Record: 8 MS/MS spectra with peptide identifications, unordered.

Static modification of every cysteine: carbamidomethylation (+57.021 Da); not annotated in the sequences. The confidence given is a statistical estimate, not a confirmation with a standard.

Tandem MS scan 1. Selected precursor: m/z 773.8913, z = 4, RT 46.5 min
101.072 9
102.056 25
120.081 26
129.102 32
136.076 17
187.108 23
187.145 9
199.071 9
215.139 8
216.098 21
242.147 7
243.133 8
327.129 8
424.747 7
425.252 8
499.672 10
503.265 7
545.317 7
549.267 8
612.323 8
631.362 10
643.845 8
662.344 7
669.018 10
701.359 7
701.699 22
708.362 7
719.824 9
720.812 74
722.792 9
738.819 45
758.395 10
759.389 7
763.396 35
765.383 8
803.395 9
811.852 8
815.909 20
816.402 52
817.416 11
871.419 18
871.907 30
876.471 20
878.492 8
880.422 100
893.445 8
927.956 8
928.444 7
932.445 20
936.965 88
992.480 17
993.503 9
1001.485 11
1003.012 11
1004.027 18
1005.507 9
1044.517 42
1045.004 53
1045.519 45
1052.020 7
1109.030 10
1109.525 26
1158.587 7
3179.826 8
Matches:
1. LTKDFSALESQLQDTQELLQ[Deamidated]EENRQK: fairly confident
Interpreted peaks: 545.317 y4 | 803.395 y6 | 932.445 y7 | 1045.519 y8 | 708.362 y11++ | 816.402 y13++ | 880.422 y14++ | 936.965 y15++ | 1044.517 y17++ | 1109.030 y18++ | 215.139 b2 | 763.396 b7 | 876.471 b8 | 1005.507 b9 | 503.265 b9++ | 129.102 y1-H2O | 871.419 y14-H2O++ | 871.907 y14-NH3++ | 927.956 y15-H2O++ | 928.444 y15-NH3++ | 992.480 y16-NH3++ | 187.145 a2 | 216.098 internal-SQ | 242.147 internal-QL | 243.133 internal-LE | 101.072 immonium Q | 102.056 immonium E | 120.081 immonium F | 1109.525 y18++ isotope

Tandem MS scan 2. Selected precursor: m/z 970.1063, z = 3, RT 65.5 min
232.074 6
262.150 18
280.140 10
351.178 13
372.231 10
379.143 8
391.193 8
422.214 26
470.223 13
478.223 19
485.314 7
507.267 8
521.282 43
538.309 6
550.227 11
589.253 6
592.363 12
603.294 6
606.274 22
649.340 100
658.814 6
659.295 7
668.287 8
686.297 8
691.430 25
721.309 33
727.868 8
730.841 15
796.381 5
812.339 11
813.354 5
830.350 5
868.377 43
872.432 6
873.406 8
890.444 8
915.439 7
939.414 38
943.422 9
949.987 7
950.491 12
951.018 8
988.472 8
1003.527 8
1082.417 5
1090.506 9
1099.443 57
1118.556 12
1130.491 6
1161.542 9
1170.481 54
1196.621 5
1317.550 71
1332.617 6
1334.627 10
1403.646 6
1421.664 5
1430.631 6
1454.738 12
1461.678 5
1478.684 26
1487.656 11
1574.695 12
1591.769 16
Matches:
1. [Carbamyl]-VHAAVQPGSLDSESGIFACAFDQSESR: confident
Interpreted peaks: 262.150 y2 | 391.193 y3 | 478.223 y4 | 721.309 y6 | 868.377 y7 | 939.414 y8 | 1099.443 y9 | 550.227 y9++ | 1170.481 y10 | 1317.550 y11 | 1430.631 y12 | 1487.656 y13 | 1574.695 y14 | 1130.491 y21++ | 280.140 b2 | 351.178 b3 | 422.214 b4 | 521.282 b5 | 649.340 b6 | 890.444 b9 | 1003.527 b10 | 1118.556 b11 | 603.294 b12++ | 1334.627 b13 | 1421.664 b14 | 1478.684 b15 | 1591.769 b16 | 796.381 b16++ | 589.253 y5-NH3 | 1082.417 y9-NH3 | 872.432 b9-H2O | 658.814 b13-H2O++ | 1403.646 b14-H2O | 730.841 b15-H2O++ | 232.074 internal-AC | 379.143 internal-FAC | 470.223 internal-PGSLD

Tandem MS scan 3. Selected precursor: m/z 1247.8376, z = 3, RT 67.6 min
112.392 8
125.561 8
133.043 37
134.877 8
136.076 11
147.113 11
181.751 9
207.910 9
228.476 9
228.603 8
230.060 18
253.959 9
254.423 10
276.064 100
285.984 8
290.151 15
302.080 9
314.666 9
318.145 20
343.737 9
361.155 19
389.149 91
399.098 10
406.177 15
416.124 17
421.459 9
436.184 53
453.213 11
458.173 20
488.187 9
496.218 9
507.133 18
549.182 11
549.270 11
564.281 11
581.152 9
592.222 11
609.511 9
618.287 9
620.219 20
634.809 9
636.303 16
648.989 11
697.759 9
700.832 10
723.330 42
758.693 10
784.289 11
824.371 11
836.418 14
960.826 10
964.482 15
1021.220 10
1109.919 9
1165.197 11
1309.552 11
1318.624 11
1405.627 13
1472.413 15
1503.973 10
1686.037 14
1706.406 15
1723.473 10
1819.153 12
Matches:
1. CDLCAPGYYGFGPTGCQACQCSHEGALSSLCEK with an M+1 precursor: fairly confident
Interpreted peaks: 147.113 y1 | 436.184 y3 | 549.270 y4 | 636.303 y5 | 723.330 y6 | 836.418 y7 | 964.482 y9 | 276.064 b2 | 389.149 b3 | 549.182 b4 | 620.219 b5 | 618.287 y5-H2O | 133.043 a1 | 361.155 a3 | 592.222 a5 | 318.145 internal-PGY | 136.076 immonium Y

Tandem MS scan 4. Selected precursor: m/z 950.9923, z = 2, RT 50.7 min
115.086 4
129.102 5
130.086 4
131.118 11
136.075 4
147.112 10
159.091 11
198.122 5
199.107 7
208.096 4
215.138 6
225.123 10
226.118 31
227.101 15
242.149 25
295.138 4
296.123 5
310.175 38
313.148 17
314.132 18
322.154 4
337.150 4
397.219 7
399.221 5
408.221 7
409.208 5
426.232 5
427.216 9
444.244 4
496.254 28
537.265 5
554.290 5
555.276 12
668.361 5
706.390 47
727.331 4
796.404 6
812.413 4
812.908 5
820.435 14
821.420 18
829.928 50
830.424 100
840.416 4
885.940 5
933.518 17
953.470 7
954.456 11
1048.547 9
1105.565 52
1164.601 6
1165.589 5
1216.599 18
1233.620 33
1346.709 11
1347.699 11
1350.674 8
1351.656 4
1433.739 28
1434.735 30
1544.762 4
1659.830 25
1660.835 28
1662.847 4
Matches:
1. IQPQ[Deamidated]SLQGDLNPLWYK: confident
Interpreted peaks: 147.112 y1 | 310.175 y2 | 496.254 y3 | 706.390 y5 | 820.435 y6 | 933.518 y7 | 1048.547 y8 | 1105.565 y9 | 1233.620 y10 | 1346.709 y11 | 1433.739 y12 | 1659.830 y14 | 830.424 y14++ | 242.149 b2 | 555.276 b5 | 668.361 b6 | 129.102 y1-H2O | 130.086 y1-NH3 | 1216.599 y10-NH3 | 1544.762 y13-H2O | 821.420 y14-H2O++ | 885.940 y15-NH3++ | 225.123 b2-NH3 | 537.265 b5-H2O | 198.122 internal-QP-CO | 199.107 internal-PQ[Deamidated]-CO | 226.118 internal-QP | 227.101 internal-PQ[Deamidated] | 296.123 internal-PQ[Deamidated]S-H2O | 314.132 internal-PQ[Deamidated]S | 397.219 internal-PLW | 427.216 internal-PQ[Deamidated]SL | 136.075 immonium Y | 159.091 immonium W | 1434.735 y12 isotope | 1660.835 y14 isotope

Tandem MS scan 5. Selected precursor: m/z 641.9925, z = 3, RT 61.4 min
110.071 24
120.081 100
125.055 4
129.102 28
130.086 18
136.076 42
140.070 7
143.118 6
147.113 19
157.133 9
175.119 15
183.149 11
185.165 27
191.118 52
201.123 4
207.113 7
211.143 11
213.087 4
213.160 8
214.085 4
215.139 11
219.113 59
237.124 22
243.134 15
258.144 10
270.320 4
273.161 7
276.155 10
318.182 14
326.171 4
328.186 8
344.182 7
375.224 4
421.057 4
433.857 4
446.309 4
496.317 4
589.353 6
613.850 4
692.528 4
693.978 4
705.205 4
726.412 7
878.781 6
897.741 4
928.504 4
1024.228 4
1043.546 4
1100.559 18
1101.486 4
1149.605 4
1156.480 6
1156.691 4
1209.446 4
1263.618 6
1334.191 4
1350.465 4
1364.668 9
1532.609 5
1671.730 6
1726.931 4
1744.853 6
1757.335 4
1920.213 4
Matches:
1. FAVLQ[Deamidated]TYGDTTHTLVEK: fairly confident
Interpreted peaks: 147.113 y1 | 276.155 y2 | 375.224 y3 | 589.353 y5 | 726.412 y6 | 928.504 y8 | 1043.546 y9 | 1100.559 y10 | 1263.618 y11 | 1364.668 y12 | 219.113 b2 | 318.182 b3 | 129.102 y1-H2O | 130.086 y1-NH3 | 258.144 y2-H2O | 191.118 a2 | 185.165 internal-VL-CO | 213.160 internal-VL | 215.139 internal-TL | 243.134 internal-LQ[Deamidated] | 326.171 internal-LQ[Deamidated]T-H2O | 344.182 internal-LQ[Deamidated]T | 110.071 immonium H | 120.081 immonium F | 136.076 immonium Y

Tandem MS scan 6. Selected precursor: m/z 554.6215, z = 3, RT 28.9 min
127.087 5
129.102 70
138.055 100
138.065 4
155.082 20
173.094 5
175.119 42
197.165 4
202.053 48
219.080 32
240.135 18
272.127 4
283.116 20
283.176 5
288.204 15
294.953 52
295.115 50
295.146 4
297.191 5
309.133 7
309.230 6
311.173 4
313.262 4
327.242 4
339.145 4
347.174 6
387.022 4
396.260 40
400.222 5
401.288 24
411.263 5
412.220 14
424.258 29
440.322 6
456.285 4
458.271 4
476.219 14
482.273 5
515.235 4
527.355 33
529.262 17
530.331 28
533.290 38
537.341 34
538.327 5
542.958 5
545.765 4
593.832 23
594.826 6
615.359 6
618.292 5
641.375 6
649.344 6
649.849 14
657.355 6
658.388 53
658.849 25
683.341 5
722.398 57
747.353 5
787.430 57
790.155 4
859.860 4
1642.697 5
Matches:
1. AM[Oxidation]KEAAEKEQELLR: confident
Interpreted peaks: 175.119 y1 | 288.204 y2 | 401.288 y3 | 530.331 y4 | 658.388 y5 | 787.430 y6 | 458.271 y7++ | 593.832 y10++ | 722.398 y12++ | 219.080 b2 | 347.174 b3 | 476.219 b4 | 618.292 b6 | 649.344 y11-H2O++ | 155.082 b2-CH4SO | 283.176 b3-CH4SO | 412.220 b4-CH4SO | 683.341 b7-CH4SO | 533.290 parent-CH4SO+++ | 272.127 internal-EAA | 400.222 internal-KEAA

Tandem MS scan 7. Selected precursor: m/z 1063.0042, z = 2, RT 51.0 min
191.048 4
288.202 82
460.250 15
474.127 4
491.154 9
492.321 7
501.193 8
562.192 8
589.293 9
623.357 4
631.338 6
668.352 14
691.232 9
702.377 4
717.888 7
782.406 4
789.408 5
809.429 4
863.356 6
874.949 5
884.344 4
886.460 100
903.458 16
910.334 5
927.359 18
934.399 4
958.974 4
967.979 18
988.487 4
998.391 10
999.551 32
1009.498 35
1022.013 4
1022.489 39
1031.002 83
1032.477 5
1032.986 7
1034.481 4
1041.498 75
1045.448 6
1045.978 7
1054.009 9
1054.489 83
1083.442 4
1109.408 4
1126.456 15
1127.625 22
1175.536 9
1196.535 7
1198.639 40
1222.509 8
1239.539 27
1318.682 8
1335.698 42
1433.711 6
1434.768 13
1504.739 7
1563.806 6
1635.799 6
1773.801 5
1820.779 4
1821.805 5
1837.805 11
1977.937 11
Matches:
1. [Carbamyl]-M[Oxidation]EGGGAEVHAQLPSLEGDLR: confident
Interpreted peaks: 288.202 y2 | 460.250 y4 | 589.293 y5 | 702.377 y6 | 789.408 y7 | 886.460 y8 | 999.551 y9 | 1198.639 y11 | 1335.698 y12 | 668.352 y12++ | 1434.768 y13 | 717.888 y13++ | 1563.806 y14 | 782.406 y14++ | 874.949 y17++ | 903.458 y18++ | 967.979 y19++ | 191.048 b1 | 491.154 b5 | 562.192 b6 | 691.232 b7 | 927.359 b9 | 998.391 b10 | 1126.456 b11 | 1239.539 b12 | 1837.805 b18 | 1318.682 y12-NH3 | 958.974 y19-H2O++ | 863.356 b9-CH4SO | 934.399 b10-CH4SO | 1175.536 b12-CH4SO | 1222.509 b12-NH3 | 1773.801 b18-CH4SO | 1820.779 b18-NH3 | 1031.002 parent-CH4SO++ | 1054.489 parent-NH3++

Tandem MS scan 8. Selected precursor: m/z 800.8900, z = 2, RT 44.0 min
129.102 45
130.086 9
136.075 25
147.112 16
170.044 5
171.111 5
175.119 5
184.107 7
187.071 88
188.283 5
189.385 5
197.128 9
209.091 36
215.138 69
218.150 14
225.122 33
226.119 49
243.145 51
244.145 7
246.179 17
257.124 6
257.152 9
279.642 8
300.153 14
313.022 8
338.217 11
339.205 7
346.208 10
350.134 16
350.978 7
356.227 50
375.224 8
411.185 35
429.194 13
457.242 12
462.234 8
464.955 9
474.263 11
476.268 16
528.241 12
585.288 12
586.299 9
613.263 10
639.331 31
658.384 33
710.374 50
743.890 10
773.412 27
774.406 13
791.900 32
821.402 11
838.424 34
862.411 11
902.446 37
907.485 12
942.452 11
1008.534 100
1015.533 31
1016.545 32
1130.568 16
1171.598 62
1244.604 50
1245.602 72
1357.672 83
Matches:
1. ELGEYGLQAYTEVK with an M+1 precursor: fairly confident
Interpreted peaks: 147.112 y1 | 246.179 y2 | 375.224 y3 | 476.268 y4 | 639.331 y5 | 710.374 y6 | 838.424 y7 | 1008.534 y9 | 1171.598 y10 | 586.299 y10++ | 1357.672 y12 | 300.153 b3 | 429.194 b4 | 129.102 y1-H2O | 130.086 y1-NH3 | 821.402 y7-NH3 | 225.122 b2-H2O | 411.185 b4-H2O | 215.138 a2 | 171.111 internal-LG | 187.071 internal-GE | 350.134 internal-GEY | 462.234 internal-YGLQ | 136.075 immonium Y

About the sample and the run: Sample organism: Homo sapiens. Proteins were proteolysed with trypsin. The peptide ions were fragmented by HCD.